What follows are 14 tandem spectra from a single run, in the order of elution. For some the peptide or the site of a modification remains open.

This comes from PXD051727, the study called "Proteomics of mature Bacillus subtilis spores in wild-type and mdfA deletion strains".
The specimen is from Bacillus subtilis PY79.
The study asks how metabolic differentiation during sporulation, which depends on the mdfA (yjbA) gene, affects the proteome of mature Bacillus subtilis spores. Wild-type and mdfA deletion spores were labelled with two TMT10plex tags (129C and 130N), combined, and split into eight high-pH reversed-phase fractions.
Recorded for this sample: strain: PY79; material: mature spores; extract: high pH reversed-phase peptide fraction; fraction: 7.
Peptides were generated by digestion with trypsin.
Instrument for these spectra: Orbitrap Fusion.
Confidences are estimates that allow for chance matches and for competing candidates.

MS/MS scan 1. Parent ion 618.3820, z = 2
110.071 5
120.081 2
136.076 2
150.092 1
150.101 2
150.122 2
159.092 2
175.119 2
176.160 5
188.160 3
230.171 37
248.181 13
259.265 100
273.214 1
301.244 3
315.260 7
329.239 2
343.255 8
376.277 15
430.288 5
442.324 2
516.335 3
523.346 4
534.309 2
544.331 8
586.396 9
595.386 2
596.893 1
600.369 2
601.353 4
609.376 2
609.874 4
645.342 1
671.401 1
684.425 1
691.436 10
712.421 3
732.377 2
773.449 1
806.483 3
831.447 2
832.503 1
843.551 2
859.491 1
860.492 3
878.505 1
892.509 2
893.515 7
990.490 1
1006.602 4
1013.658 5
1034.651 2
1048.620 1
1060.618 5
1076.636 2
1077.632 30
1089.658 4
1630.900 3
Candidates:
1) [+229.1629]-LSNPAFK[+229.1629] isolated at M+1, probability 95%
Modified residues: a TMT 6/10/11-plex tag on the N-terminus and a TMT 6/10/11-plex tag on K7; Elemental formula: C52[13C]8H97N11[15N]2O14; Monoisotopic mass: 1233.7487 Da; Protein match: Amicoumacin kinase (amiN, O34640); Protein's organism: Bacillus subtilis; Neutral mass: 1234.749 Da (M+1 peak)
Assignments:
120.08	Imm-F
230.17	tag ion
315.26	a(1)
343.26	b(1)
376.28	y(1)
430.29	b(2)
516.34	a(3)
523.35	y(2)
544.33	b(3)
609.38	parent-NH3²⁺
609.87	parent-NH3²⁺+i
684.43	a(5)
691.44	y(4)
712.42	b(5)
859.49	b(6)
860.49	b(6)+i
892.51	y(6)
893.52	y(6)+i

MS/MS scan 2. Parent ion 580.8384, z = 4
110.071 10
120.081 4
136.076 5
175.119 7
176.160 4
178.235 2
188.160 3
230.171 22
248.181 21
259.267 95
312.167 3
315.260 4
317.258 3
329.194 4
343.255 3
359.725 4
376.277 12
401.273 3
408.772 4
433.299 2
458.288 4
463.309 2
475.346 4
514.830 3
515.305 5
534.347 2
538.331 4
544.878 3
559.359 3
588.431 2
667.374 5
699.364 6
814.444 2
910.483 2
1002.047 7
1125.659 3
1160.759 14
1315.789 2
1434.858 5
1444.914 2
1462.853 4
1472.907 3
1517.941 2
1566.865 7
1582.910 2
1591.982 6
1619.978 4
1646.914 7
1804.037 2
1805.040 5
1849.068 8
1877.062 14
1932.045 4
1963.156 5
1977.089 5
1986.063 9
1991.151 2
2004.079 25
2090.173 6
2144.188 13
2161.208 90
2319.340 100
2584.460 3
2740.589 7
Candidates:
1) [+229.1629]-IGDK[+229.1629]ENK[+229.1629]FPC[+57.0215]IPGR isolated at M+2, probability 85%
Modified residues: a TMT 6/10/11-plex tag on the N-terminus, a TMT 6/10/11-plex tag on K4, a TMT 6/10/11-plex tag on K7 and carbamidomethylation on C10; Elemental formula: C95[13C]12H175N24[15N]3O27S; Monoisotopic mass: 2317.3185 Da; Protein match: Uncharacterized protein YqcI (yqcI, P45944); Protein's organism: Bacillus subtilis; Neutral mass: 2319.324 Da (M+2 peak)
Assignments:
120.08	Imm-F
175.12	y(1)
230.17	tag ion
312.17	y(3)-NH3
315.26	a(1)
329.19	y(3)
343.26	b(1)
515.31	b(3)
699.36	y(6)
1444.91	a(7)
1472.91	b(7)
1591.98	a(8)
1619.98	b(8)
1804.04	y(11)
1805.04	y(11)+i
1849.07	a(10)
1877.06	b(10)

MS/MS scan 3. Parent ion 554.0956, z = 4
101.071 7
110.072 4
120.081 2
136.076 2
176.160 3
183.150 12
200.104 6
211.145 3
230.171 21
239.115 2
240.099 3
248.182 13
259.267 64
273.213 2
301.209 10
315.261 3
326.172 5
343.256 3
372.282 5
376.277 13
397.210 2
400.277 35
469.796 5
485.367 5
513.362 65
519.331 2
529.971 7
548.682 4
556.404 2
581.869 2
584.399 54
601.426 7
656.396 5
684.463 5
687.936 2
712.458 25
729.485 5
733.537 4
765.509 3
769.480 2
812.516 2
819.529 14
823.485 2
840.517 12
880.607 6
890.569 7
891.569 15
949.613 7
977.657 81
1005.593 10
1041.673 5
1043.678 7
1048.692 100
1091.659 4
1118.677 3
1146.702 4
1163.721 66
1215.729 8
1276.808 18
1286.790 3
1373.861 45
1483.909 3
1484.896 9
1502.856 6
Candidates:
1) [+229.1629]-AVIAQQPIN[+0.9840]APFK[+229.1629]K[+229.1629], probability 98%
Modified residues: a TMT 6/10/11-plex tag on the N-terminus, deamidation on N9, a TMT 6/10/11-plex tag on K13 and a TMT 6/10/11-plex tag on K14; Elemental formula: C95[13C]12H176N21[15N]3O25; Monoisotopic mass: 2212.3552 Da; Mass error: -0.9 ppm; Protein match: DNA-directed RNA polymerase subunit beta' (rpoC, P37871); Protein's organism: Bacillus subtilis; Neutral mass: 2212.353 Da
Assignments:
101.07	Imm-Q
120.08	Imm-F
183.15	internal PI-CO
200.10	internal AQ
211.15	internal PI
230.17	tag ion
273.21	a(1)
301.21	b(1)
326.17	internal PIN[+0.9840]
372.28	a(2)
376.28	y(1)
397.21	internal PIN[+0.9840]A
400.28	b(2)
485.37	a(3)
513.36	b(3)
556.40	a(4)
584.40	b(4)
684.46	a(5)
712.46	b(5)
733.54	y(2)
823.49	b(6)-NH3
840.52	b(6)
880.61	y(3)
977.66	y(4)
1048.69	y(5)
1146.70	y(6)-NH3
1163.72	y(6)
1276.81	y(7)
1373.86	y(8)
1484.90	y(9)-NH3

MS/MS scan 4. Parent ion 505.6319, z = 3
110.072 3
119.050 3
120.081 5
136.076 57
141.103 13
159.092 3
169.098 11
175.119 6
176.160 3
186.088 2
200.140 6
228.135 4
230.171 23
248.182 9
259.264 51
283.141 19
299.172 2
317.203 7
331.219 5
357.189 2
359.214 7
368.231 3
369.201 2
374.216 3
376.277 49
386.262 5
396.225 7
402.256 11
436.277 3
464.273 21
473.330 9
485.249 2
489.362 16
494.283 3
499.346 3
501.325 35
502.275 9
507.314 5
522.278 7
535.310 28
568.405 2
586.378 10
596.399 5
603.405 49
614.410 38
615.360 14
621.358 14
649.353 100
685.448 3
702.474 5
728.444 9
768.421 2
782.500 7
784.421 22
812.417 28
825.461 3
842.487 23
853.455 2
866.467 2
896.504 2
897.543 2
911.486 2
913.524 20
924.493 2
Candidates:
1) [+229.1629]-SFANYVNIK[+229.1629] isolated at M+1, probability 99%
Modified residues: a TMT 6/10/11-plex tag on the N-terminus and a TMT 6/10/11-plex tag on K9; Elemental formula: C65[13C]8H114N14[15N]2O18; Monoisotopic mass: 1512.8706 Da; Protein match: Putative glycerophosphodiester phosphodiesterase YhdW (yhdW, O07592); Protein's organism: Bacillus subtilis; Neutral mass: 1513.874 Da (M+1 peak)
Assignments:
120.08	Imm-F
136.08	Imm-Y
186.09	internal AN
200.14	internal NI-CO
228.14	internal NI
230.17	tag ion
317.20	b(1)
376.28	y(1)
436.28	a(2)
464.27	b(2)
489.36	y(2)
507.31	a(3)
535.31	b(3)
586.38	y(3)-NH3
603.41	y(3)
621.36	a(4)
649.35	b(4)
685.45	y(4)-NH3
702.47	y(4)
784.42	a(5)
812.42	b(5)
911.49	b(6)

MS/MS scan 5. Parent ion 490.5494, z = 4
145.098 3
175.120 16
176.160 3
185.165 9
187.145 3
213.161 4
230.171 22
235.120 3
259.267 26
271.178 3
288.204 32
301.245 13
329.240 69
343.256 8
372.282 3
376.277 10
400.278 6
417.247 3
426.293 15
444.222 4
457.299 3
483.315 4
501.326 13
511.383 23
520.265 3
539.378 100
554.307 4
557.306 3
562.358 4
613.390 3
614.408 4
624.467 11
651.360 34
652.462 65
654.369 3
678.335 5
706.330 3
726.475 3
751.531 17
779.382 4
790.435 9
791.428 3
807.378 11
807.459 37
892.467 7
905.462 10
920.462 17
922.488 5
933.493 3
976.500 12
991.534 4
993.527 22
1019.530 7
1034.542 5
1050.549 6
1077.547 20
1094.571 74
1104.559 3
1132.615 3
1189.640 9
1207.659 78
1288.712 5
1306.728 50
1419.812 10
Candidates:
1) [+229.1629]-VPIIVLTADRPHELR isolated at M+1, probability 99%
Modified residues: a TMT 6/10/11-plex tag on the N-terminus; Elemental formula: C86[13C]4H153N24[15N]O23; Monoisotopic mass: 1957.1676 Da; Protein match: 2-succinyl-5-enolpyruvyl-6-hydroxy-3-cyclohexene-1-carboxylate synthase (menD, P23970); Protein's organism: Bacillus subtilis; Neutral mass: 1958.168 Da (M+1 peak)
Assignments:
175.12	y(1)
185.17	internal IV-CO
213.16	internal IV
230.17	tag ion
235.12	internal PH
271.18	y(2)-NH3
288.20	y(2)
301.25	a(1)
329.24	b(1)
417.25	y(3)
426.29	b(2)
444.22	internal TADR
511.38	a(3)
520.27	internal RPHE
539.38	b(3)
554.31	y(4)
624.47	a(4)
651.36	y(5)
652.46	b(4)
751.53	b(5)
790.44	y(6)-NH3
807.46	y(6)
905.46	y(7)-NH3
922.49	y(7)
976.50	y(8)-NH3
993.53	y(8)
1077.55	y(9)-NH3
1094.57	y(9)
1189.64	y(10)-H2O
1207.66	y(10)
1288.71	y(11)-H2O
1306.73	y(11)
1419.81	y(12)

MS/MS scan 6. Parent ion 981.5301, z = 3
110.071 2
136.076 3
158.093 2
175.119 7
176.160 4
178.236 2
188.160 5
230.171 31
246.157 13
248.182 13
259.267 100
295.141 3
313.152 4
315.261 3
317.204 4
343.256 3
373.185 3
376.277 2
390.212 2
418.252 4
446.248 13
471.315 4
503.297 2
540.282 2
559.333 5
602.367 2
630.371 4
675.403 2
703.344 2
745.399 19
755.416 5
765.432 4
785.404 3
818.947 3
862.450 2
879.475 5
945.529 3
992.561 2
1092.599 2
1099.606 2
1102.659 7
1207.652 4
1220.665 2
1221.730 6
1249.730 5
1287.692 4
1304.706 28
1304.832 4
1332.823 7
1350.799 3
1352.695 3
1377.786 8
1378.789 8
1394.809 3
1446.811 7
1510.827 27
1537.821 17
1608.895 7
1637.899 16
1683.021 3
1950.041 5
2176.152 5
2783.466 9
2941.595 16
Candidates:
1) [+229.1629]-SEIADK[+229.1629]FQC[+57.0215]VPSQINYVINTR isolated at M+2, probability 99%
Modified residues: a TMT 6/10/11-plex tag on the N-terminus, a TMT 6/10/11-plex tag on K6 and carbamidomethylation on C9; Elemental formula: C124[13C]8H212N32[15N]2O39S; Monoisotopic mass: 2939.5581 Da; Protein match: Transcriptional regulator CtsR (ctsR, P37568); Protein's organism: Bacillus subtilis; Neutral mass: 2941.568 Da (M+2 peak)
Assignments:
136.08	Imm-Y
158.09	y(1)-NH3
175.12	y(1)
230.17	tag ion
295.14	internal PSQ-H2O
313.15	internal PSQ
317.20	b(1)
373.19	y(3)-NH3
390.21	y(3)
418.25	a(2)
446.25	b(2)
503.30	y(4)
540.28	internal PSQIN
559.33	b(3)
602.37	y(5)
630.37	b(4)
703.34	internal PSQINY
745.40	b(5)
765.43	y(6)
818.95	b(10)²⁺
862.45	y(7)-NH3
879.48	y(7)
992.56	y(8)
1102.66	b(6)
1207.65	y(10)
1221.73	a(7)
1249.73	b(7)
1304.71	y(11)
1377.79	b(8)
1378.79	b(8)+i
1537.82	b(9)
2176.15	b(15)

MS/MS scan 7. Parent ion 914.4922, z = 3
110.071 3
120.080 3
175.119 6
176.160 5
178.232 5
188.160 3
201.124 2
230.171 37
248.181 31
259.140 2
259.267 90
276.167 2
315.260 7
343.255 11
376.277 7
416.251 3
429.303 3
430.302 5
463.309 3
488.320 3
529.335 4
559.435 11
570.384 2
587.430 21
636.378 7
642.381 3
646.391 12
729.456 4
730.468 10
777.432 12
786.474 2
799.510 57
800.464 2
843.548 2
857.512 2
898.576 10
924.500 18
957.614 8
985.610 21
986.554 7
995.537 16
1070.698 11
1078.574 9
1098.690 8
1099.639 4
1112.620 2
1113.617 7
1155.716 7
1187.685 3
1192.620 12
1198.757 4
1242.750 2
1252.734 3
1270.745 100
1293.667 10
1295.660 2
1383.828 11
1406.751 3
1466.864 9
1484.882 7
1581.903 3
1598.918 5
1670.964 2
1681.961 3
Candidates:
1) [+229.1629]-K[+229.1629]PDVSLGDITN[+0.9840]M[+15.9949]AFMGTIVTR, probability 55%
2) [+229.1629]-K[+229.1629]PDVSLGDITNM[+15.9949]AFMGTIVTR isolated at M+1, probability 35%
Protein match: Calcium-transporting ATPase (yloB, O34431); Protein's organism: Bacillus subtilis; Neutral mass: 2740.455 Da
Assignments (first sequence):
120.08	Imm-F
175.12	y(1)
201.12	internal SL
230.17	tag ion
259.14	y(2)-NH3
276.17	y(2)
488.32	y(4)
559.44	a(1)
587.43	b(1)
646.39	y(6)
777.43	y(7)
799.51	b(3)
898.58	b(4)
924.50	y(8)
957.61	a(5)
985.61	b(5)
995.54	y(9)
1070.70	a(6)
1078.57	y(10)-CH4SO
1098.69	b(6)
1155.72	b(7)
1242.75	a(8)
1252.73	b(8)-H2O
1270.75	b(8)
1383.83	b(9)
1466.86	b(10)-H2O
1484.88	b(10)
1581.90	b(11)-H2O

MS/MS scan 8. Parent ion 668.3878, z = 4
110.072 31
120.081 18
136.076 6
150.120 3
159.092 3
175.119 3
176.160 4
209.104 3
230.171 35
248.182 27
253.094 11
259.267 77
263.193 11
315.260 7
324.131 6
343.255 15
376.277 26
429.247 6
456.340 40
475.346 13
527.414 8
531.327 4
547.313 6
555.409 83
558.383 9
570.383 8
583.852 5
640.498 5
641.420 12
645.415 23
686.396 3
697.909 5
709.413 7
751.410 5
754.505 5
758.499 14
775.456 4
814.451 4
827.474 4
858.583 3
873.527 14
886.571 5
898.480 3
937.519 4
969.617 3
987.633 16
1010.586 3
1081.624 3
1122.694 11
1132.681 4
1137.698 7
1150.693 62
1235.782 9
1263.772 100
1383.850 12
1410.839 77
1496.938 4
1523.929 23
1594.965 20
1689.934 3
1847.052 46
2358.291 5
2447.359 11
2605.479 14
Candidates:
1) [+229.1629]-EK[+229.1629]GLTYLFIAHDLSM[+15.9949]VK[+229.1629] isolated at M+2, probability 99%
Modified residues: a TMT 6/10/11-plex tag on the N-terminus, a TMT 6/10/11-plex tag on K2, oxidation on M15 and a TMT 6/10/11-plex tag on K17; Elemental formula: C115[13C]12H205N24[15N]3O32S; Monoisotopic mass: 2667.5278 Da; Protein match: Oligopeptide transport ATP-binding protein OppF (oppF, P24137); Protein's organism: Bacillus subtilis; Neutral mass: 2669.522 Da (M+2 peak)
Assignments:
110.07	Imm-H
120.08	Imm-F
136.08	Imm-Y
209.10	internal AH
230.17	tag ion
253.09	internal HD
324.13	internal AHD
376.28	y(1)
475.35	y(2)
558.38	y(3)-CH4SO
645.42	y(4)-CH4SO
709.41	y(4)
758.50	y(5)-CH4SO
858.58	a(4)
873.53	y(6)-CH4SO
886.57	b(4)
937.52	y(6)
969.62	b(5)-H2O
987.63	b(5)
1010.59	y(7)-CH4SO
1081.62	y(8)-CH4SO
1122.69	a(6)
1132.68	b(6)-H2O
1150.69	b(6)
1235.78	a(7)
1263.77	b(7)
1410.84	b(8)
1523.93	b(9)
1594.97	b(10)
1847.05	b(12)

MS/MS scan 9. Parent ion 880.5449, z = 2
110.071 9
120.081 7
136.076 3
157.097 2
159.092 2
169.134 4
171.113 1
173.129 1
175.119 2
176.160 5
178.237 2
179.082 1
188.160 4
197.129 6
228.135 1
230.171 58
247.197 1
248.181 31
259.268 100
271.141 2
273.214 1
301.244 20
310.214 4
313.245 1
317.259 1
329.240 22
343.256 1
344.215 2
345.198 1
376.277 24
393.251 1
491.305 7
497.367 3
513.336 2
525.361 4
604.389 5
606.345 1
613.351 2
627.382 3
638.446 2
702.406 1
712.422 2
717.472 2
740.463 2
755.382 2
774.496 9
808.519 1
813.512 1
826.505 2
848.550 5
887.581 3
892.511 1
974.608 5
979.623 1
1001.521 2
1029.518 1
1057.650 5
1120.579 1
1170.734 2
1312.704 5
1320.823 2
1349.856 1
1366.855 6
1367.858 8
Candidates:
1) [+229.1629]-VPVLM[+15.9949]SIGLIDK[+229.1629] isolated at M+1, probability 99%
Modified residues: a TMT 6/10/11-plex tag on the N-terminus, oxidation on M5 and a TMT 6/10/11-plex tag on K12; Elemental formula: C75[13C]8H145N15[15N]2O21S; Monoisotopic mass: 1758.0731 Da; Protein match: Cephalosporin-C deacetylase (cah, P94388); Protein's organism: Bacillus subtilis; Neutral mass: 1759.075 Da (M+1 peak)
Assignments:
230.17	tag ion
301.24	a(1)
310.21	internal PVL
329.24	b(1)
376.28	y(1)
491.31	y(2)
497.37	a(3)
525.36	b(3)
604.39	y(3)
638.45	b(4)
717.47	y(4)
774.50	y(5)
808.52	b(6)-CH4SO
887.58	y(6)
974.61	y(7)
1057.65	y(8)-CH4SO
1170.73	y(9)-CH4SO
1366.86	y(11)-CH4SO
1367.86	y(11)-CH4SO+i

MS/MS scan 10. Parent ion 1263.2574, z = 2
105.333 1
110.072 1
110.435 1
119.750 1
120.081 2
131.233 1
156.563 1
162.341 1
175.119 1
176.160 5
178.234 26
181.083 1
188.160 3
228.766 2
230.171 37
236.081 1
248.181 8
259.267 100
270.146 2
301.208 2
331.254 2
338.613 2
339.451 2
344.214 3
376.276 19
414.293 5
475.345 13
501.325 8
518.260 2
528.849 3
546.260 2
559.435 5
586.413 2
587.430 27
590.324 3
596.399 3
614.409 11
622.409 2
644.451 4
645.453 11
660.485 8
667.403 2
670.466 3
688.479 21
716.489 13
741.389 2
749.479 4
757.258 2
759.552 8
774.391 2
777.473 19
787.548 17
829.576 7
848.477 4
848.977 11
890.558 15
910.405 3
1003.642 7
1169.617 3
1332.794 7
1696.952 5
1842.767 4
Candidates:
1) [+229.1629]-K[+229.1629]TVPTAFEFTDIAGIVK[+229.1629] isolated at M+1, probability 99%
Modified residues: a TMT 6/10/11-plex tag on the N-terminus, a TMT 6/10/11-plex tag on K1 and a TMT 6/10/11-plex tag on K17; Elemental formula: C110[13C]12H197N22[15N]3O31; Monoisotopic mass: 2523.4921 Da; Protein match: Ribosome-binding ATPase YchF (ychF, P37518); Protein's organism: Bacillus subtilis; Neutral mass: 2524.500 Da (M+1 peak)
Assignments:
120.08	Imm-F
230.17	tag ion
270.15	internal PTA
376.28	y(1)
475.35	y(2)
546.26	internal PTAFE
559.44	a(1)
587.43	b(1)
645.45	y(4)
660.49	a(2)
670.47	b(2)-H2O
688.48	b(2)
716.49	y(5)
759.55	a(3)
787.55	b(3)
829.58	y(6)
848.48	b(11)²⁺
848.98	b(11)²⁺+i
1332.79	b(8)

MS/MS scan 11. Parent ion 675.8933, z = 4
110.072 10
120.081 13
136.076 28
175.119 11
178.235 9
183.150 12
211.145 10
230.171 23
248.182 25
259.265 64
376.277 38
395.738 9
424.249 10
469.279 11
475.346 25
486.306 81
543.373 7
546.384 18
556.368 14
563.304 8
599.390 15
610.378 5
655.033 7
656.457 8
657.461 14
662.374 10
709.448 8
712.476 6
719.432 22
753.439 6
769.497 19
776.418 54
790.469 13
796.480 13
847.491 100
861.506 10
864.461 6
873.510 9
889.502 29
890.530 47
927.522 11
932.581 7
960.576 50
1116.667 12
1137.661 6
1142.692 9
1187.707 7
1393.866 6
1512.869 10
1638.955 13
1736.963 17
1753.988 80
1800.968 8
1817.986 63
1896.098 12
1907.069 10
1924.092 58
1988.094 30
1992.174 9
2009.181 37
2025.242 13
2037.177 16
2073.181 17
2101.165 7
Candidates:
1) [+229.1629]-RIIYDLRPM[+15.9949]ALDDLGLIPTLR isolated at M+1, probability 85%
Modified residues: a TMT 6/10/11-plex tag on the N-terminus and oxidation on M9; Elemental formula: C119[13C]4H208N31[15N]O33S; Monoisotopic mass: 2698.5407 Da; Protein match: Signal transduction histidine-protein kinase/phosphatase DegS (degS, P13799); Protein's organism: Bacillus subtilis; Neutral mass: 2699.544 Da (M+1 peak)
Assignments:
136.08	Imm-Y
175.12	y(1)
230.17	tag ion
469.28	y(4)-NH3
486.31	y(4)
599.39	y(5)
712.48	y(6)
769.50	y(7)
873.51	b(5)-NH3
890.53	b(5)
1142.69	b(7)-NH3
1638.96	b(12)-CH4SO
1753.99	b(13)-CH4SO
1800.97	b(13)-NH3
1817.99	b(13)
1924.09	b(15)-CH4SO
1988.09	b(15)
2037.18	b(16)-CH4SO
2073.18	a(16)
2101.17	b(16)

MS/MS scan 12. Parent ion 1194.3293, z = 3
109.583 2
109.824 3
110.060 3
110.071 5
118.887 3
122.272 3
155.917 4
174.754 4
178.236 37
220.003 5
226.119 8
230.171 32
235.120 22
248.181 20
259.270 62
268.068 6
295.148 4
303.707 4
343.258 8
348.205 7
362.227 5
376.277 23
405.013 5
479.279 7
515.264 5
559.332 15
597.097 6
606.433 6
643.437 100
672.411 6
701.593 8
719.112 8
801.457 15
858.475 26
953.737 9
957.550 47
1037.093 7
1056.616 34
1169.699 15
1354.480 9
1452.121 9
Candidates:
1) [+229.1629]-LSEIEGVVINTPQM[+15.9949]NSAPHIINFSVPGIK[+229.1629] isolated at M+2, probability 75%
Neutral mass: 3579.966 Da (M+2 peak)
Assignments:
110.07	Imm-H
226.12	internal PQ
230.17	tag ion
235.12	internal PH
343.26	b(1)
348.21	internal PHI
376.28	y(1)
559.33	b(3)
643.44	y(4)
672.41	b(4)
801.46	b(5)
858.48	b(6)
957.55	b(7)
1056.62	b(8)
1169.70	b(9)

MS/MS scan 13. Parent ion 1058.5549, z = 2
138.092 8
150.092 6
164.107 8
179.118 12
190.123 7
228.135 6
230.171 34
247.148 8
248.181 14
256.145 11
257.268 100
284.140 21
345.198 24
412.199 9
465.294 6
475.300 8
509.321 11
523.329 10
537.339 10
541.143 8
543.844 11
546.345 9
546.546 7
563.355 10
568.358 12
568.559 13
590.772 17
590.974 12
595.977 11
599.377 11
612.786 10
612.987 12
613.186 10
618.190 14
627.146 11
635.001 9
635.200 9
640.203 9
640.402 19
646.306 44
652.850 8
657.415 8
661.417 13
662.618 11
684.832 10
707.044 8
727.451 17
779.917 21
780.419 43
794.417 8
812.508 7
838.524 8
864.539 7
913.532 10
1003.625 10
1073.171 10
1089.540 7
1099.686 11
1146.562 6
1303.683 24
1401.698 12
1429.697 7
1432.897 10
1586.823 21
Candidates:
1) [+229.1629]-DWDWGK[+229.1629]GPWPWQV isolated at M+1, probability 35%
Neutral mass: 2115.095 Da (M+1 peak)
Assignments:
228.14	y(2)-H2O
230.17	tag ion
345.20	b(1)
646.31	b(3)
1303.68	b(7)
1586.82	b(9)

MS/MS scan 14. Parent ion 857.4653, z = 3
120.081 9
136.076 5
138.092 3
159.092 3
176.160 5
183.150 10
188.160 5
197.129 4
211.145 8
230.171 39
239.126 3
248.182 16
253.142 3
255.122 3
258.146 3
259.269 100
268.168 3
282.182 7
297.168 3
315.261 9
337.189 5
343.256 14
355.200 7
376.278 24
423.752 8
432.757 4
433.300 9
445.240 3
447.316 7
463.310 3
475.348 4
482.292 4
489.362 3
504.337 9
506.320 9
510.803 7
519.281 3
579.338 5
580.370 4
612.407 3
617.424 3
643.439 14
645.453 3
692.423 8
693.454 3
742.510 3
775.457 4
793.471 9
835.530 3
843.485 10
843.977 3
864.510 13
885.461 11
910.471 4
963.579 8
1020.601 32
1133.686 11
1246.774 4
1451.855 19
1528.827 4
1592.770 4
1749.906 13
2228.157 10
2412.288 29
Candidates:
1) [+229.1629]-IYYTDSFPGIILDQLGFK[+229.1629] and a sodium ion in place of a proton (+21.982 Da), position not fixed by the fragments, probability 40%
Neutral mass: 2569.374 Da
Assignments:
120.08	Imm-F
136.08	Imm-Y
230.17	tag ion
268.17	internal PGI
315.26	a(1)
343.26	b(1)
376.28	y(1)
506.32	b(2)
580.37	y(3)
693.45	y(4)
843.49	y(13)²⁺
885.46	b(5)
1451.86	y(11)
1749.91	b(13)
2228.16	y(17)